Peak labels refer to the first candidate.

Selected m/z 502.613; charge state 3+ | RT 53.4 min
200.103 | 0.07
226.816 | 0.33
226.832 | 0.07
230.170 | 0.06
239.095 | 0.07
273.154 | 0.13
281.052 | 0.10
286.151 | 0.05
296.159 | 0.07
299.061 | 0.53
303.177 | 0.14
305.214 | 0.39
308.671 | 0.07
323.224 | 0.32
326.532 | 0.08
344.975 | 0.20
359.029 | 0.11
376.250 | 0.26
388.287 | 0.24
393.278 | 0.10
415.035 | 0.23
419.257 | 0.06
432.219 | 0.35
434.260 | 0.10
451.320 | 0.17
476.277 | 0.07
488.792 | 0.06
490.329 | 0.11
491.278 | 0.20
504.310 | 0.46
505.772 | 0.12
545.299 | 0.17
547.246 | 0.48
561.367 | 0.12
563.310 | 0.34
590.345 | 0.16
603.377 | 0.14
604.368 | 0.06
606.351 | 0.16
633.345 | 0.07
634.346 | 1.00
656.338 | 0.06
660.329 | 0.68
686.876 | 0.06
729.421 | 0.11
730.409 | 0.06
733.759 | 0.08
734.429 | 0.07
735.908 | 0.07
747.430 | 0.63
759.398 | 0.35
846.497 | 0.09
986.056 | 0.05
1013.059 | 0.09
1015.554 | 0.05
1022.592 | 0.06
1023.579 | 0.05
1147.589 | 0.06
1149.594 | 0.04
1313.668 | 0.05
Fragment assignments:
y3: 303.177
y4: 432.219
y5: 547.246
y6: 660.329
y7: 759.398
b1: 419.257
b2: 476.277
b3: 563.310
b4: 634.346
b5: 747.430
b6: 846.497
y3-NH3: 286.151
b3-H2O: 545.299
b5-H2O: 729.421
b5-NH3: 730.409
a4: 606.351
tag ion: 305.214
Candidate sequences:
  [TMTpro]-NGSALVIDEAGR [99%]
Modified residues: a TMTpro tag on the N-terminus | Calculated monoisotopic mass: 1504.8170 Da | Bonds covered: 9 of 11 | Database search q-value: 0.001 | Protein match: DNA-directed RNA polymerase subunit beta' (rpoC, Q6MJ10) | Species: Bdellovibrio bacteriovorus | Order taken from the database: A10-R12

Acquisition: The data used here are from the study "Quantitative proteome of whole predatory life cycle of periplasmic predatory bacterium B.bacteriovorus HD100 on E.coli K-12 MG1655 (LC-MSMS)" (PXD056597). The sample derives from Bdellovibrio bacteriovorus HD100. Conditions of this sample: strain: HD100 and K-12 MG1655; material: cell pellet; genotype: wild type; medium: Ca/HEPES buffer. Protease: trypsin. Analysis was carried out on Orbitrap Fusion Lumos.